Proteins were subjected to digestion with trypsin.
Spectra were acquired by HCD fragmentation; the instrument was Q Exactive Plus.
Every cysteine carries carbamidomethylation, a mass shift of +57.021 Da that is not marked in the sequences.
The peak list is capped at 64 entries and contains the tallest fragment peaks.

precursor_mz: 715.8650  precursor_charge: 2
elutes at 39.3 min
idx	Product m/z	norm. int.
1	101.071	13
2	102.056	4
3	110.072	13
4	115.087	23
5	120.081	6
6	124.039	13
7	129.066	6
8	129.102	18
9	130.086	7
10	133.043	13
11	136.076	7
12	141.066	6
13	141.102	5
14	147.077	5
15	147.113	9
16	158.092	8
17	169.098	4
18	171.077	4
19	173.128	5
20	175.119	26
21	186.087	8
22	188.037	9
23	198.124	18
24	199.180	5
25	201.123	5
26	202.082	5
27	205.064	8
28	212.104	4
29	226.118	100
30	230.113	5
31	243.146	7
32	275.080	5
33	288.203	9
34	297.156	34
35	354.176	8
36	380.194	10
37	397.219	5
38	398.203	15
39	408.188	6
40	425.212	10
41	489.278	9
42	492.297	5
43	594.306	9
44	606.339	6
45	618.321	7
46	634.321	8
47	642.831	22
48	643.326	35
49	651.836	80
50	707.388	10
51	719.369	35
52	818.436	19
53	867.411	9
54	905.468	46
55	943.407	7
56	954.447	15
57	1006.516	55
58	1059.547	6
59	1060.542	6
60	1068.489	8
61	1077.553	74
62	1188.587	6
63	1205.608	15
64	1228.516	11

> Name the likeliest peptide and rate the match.
1. GAPQATSVTENSLR (confident)

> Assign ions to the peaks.
a2 (101.071), E immonium (102.056), b2 (129.066), int(AP-28) (141.102), y1-17 (158.092), int(AP) (169.098), int(VT-28) (173.128), y1 (175.119), a3 (198.124), int(VT) (201.123), int(NS) (202.082), b3 (226.118), y2 (288.203), int(APQ) (297.156), b4 (354.176), a5 (397.219), int(PQAT) (398.203), b5-17 (408.188), b5 (425.212), y4 (489.278), y11-18^2+ (594.306), y5 (618.321), y12-18^2+ (642.831), y12-17^2+ (643.326), y12^2+ (651.836), y6 (719.369), y7 (818.436), y8 (905.468), y9 (1006.516), y10-18 (1059.547), y10-18 isotope (1060.542), y10 (1077.553), y11-17 (1188.587), y11 (1205.608)